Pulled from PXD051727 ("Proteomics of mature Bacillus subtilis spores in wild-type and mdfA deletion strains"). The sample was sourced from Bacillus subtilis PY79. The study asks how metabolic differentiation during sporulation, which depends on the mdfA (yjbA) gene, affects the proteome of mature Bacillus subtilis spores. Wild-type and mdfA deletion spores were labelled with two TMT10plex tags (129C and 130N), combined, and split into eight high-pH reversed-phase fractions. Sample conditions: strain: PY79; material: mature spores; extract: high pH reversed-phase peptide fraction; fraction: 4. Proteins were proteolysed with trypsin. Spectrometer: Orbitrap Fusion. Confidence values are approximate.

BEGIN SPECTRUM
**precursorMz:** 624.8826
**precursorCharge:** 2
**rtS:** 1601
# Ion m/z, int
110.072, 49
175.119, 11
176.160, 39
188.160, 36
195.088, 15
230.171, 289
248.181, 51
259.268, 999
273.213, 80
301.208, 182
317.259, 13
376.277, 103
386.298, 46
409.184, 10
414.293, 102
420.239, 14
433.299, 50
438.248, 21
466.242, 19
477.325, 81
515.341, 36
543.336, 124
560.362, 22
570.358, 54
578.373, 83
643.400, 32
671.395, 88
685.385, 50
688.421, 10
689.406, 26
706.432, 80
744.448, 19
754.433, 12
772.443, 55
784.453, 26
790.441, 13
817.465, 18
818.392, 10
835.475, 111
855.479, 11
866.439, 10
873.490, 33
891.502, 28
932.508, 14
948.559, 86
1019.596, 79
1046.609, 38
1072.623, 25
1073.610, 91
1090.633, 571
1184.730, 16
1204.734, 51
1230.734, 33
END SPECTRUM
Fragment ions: 376.277 y1 +K(+229.16) | 477.325 y2 +T | 578.373 y3 +T | 706.432 y4 +Q | 835.475 y5 +E | 948.559 y6 +I | 301.208 b1 +(+229.16)-A | 414.293 b2 +I | 543.336 b3 +E | 671.395 b4 +Q | 772.443 b5 +T | 873.490 b6 +T | 560.362 y3-H2O | 688.421 y4-H2O | 689.406 y4-NH3 | 817.465 y5-H2O | 754.433 b5-H2O | 855.479 b6-H2O | 273.213 a1 | 386.298 a2 | 515.341 a3 | 643.400 a4 | 744.448 a5 | 230.171 intact tag
Best match: (+229.16)-AIEQTTK(+229.16)
Probability: 99%
Modified residues: a TMT 6/10/11-plex tag on the N-terminus and a TMT 6/10/11-plex tag on K7
Chemical formula: C49[13C]8H99N11[15N]2O17
Calculated monoisotopic mass: 1247.7491 Da
Explained intensity: 42%
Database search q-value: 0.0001
Protein: DEAD-box ATP-dependent RNA helicase CshA (cshA, P96614)
Neutral mass: 1247.751 Da